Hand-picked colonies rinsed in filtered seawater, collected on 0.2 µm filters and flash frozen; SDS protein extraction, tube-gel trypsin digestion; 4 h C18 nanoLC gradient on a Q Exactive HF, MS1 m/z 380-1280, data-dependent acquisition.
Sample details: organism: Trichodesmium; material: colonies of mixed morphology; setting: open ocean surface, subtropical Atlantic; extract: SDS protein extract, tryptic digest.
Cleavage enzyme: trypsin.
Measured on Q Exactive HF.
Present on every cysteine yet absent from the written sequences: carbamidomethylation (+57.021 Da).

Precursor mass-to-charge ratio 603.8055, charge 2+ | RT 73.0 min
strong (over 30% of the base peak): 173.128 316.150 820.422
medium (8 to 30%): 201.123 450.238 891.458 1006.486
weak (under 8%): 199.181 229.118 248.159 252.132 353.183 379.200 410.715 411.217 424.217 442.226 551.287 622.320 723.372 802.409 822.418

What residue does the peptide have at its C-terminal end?
Lysine [K].

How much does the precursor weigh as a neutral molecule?
Mass (neutral) 1205.596 Da, computed as (m/z − 1.00728) × 2.

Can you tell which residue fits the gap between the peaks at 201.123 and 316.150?
Observed difference: 115.027. Matching residue: aspartate (D). Residue mass: 115.027.

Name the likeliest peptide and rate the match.
SIDAPTATAMTK
Confidence: firm

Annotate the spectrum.
248.159 y2, 379.200 y3, 450.238 y4, 551.287 y5, 622.320 y6, 723.372 y7, 820.422 y8, 410.715 y8++, 891.458 y9, 1006.486 y10, 201.123 b2, 316.150 b3, 353.183 y7-H2O++, 802.409 y8-H2O, 173.128 a2, 229.118 int. ID, 442.226 int. PTATA

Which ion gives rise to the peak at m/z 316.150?
Ion b3 is the peak at m/z 316.150: the first 3 residues (SID), charge 1+.